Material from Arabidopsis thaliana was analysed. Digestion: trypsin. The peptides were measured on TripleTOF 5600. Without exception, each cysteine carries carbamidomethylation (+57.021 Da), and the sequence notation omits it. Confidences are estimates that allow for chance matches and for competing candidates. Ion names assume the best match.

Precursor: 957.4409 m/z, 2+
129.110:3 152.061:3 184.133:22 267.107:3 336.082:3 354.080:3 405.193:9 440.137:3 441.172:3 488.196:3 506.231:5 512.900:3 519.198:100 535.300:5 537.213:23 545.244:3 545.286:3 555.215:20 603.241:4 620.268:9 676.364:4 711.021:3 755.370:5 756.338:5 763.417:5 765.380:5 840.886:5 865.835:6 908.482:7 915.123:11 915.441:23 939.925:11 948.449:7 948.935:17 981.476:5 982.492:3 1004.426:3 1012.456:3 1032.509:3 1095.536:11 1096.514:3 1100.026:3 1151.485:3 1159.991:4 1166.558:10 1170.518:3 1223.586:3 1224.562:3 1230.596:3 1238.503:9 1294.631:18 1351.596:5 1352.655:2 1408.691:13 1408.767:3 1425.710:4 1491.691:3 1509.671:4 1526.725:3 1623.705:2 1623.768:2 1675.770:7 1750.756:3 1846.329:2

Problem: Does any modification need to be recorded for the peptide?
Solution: Yes. Modification list: oxidation on M9.

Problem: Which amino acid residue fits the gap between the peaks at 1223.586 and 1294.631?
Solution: Gap of 71.045 observed, consistent with residue mass 71.037 for alanine (A).

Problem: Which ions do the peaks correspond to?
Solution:
506.23	y5+
545.29	b6-H2O+
603.24	y6-NH3+
620.27	y6+
755.37	b16++
763.42	b8+
840.89	b18++
948.45	precursor-H2O++
948.94	precursor-NH3++
981.48	b10+
1004.43	y11+
1095.54	b11+
1151.49	y12+
1166.56	b12+
1223.59	b13+
1238.50	y13+
1294.63	b14+
1351.60	y14+
1408.69	b15+
1491.69	b16-H2O+
1623.77	b17+
1675.77	y18+
1750.76	b19-NH3+

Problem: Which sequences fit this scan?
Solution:
* HTGPGILSM[+15.9949]ANAGANTNGSQ (confidence 99%)